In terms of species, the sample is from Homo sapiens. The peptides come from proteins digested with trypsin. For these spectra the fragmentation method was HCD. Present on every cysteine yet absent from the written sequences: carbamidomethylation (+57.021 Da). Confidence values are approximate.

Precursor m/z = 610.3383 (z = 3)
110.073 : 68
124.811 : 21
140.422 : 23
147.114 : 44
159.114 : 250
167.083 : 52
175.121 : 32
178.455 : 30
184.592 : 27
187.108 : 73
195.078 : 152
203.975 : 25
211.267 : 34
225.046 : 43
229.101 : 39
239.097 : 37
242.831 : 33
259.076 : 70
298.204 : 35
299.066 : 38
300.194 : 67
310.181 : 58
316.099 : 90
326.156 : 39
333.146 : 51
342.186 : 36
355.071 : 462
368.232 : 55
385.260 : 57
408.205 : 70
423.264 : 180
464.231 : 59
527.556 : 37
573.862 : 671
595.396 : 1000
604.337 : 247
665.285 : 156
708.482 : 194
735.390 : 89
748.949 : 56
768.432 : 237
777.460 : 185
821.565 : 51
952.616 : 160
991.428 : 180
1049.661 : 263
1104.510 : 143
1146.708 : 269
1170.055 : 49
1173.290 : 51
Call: QM[+15.9949]GAAAHPPMILPLPLR
Chance of being right: 99%
Modified residues: oxidation on M2
Formula: C82H137N23O20S2
Calculated monoisotopic mass: 1827.9852 Da
From protein: Coiled-coil domain-containing protein 74B (CCDC74B, Q96LY2)
Protein positions: 251-267
Protein's organism: Homo sapiens
Precursor neutral mass: 1827.993 Da
Residues the ladder does not order: Q1-M2, A4-H7, P13-L14, P15-L16
Matched peaks:
Imm-H 110.073
y1 175.121
internal PM 229.101
b2-NH3 259.076
y5^2 298.204
b3-NH3 316.099
internal PPM 326.156
b7-H2O^2 333.146
internal PMI 342.186
y3-NH3 368.232
y3 385.260
y10^2 573.862
y5 595.396
p-H2O^3 604.337
b7-H2O 665.285
y6 708.482
y14^2 748.949
y15^2 777.460
y7 821.565
y8 952.616
b10-NH3 991.428
y9 1049.661
b11-NH3 1104.510
y10 1146.708